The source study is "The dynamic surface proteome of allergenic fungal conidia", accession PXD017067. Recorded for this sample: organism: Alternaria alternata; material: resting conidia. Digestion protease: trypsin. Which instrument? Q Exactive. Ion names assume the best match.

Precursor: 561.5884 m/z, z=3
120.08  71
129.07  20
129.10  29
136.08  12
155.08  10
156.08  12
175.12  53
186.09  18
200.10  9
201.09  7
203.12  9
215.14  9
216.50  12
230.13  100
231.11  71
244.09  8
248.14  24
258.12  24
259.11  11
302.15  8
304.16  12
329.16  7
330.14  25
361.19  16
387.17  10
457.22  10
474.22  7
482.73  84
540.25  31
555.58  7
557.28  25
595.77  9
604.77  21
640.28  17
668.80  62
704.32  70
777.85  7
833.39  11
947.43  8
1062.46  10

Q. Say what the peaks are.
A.
- y1 +R, 175.12
- y2 +E, 304.16
- y5 2+ +FNR, 361.19
- y7 2+ +NE, 482.73
- y8 2+ +D, 540.25
- y9 2+ +E, 604.77
- y10 2+ +A, 640.28
- y11 2+ +G, 668.80
- y12 2+ +A, 704.32
- y13 2+ +F, 777.85
- y4-NH3, 557.28
- y6-NH3, 833.39
- y7-NH3, 947.43
- y7-NH3 2+, 474.22
- y8-NH3, 1062.46
- y9-H2O 2+, 595.77
- b2-H2O, 258.12
- b2-NH3, 259.11
- b3-H2O, 329.16
- b3-NH3, 330.14
- b4-NH3, 387.17
- b5-H2O, 457.22
- a2, 248.14
- parent-H2O 3+, 555.58
- internal AG, 129.07
- internal AGA, 200.10
- internal AE, 201.09
- internal NE, 244.09
- imm F, 120.08

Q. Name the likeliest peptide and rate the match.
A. QFAGAEDNEFNRER
Confidence: 99%
Close rivals: none in contention

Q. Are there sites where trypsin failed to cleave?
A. 1, on the C-terminal side of R12.

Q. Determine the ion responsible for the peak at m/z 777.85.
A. What appears at m/z 777.85 is y13 2+, namely the last 13 residues (FAGAEDNEFNRER), charge 2+.

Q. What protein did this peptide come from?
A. Cytochrome c oxidase subunit (AA0117_g1891, A0A177E1B0, Alternaria alternata), residues 35 to 48.

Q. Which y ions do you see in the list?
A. y1, y2, y5, y7, y8, y9, y10, y11, y12 and y13.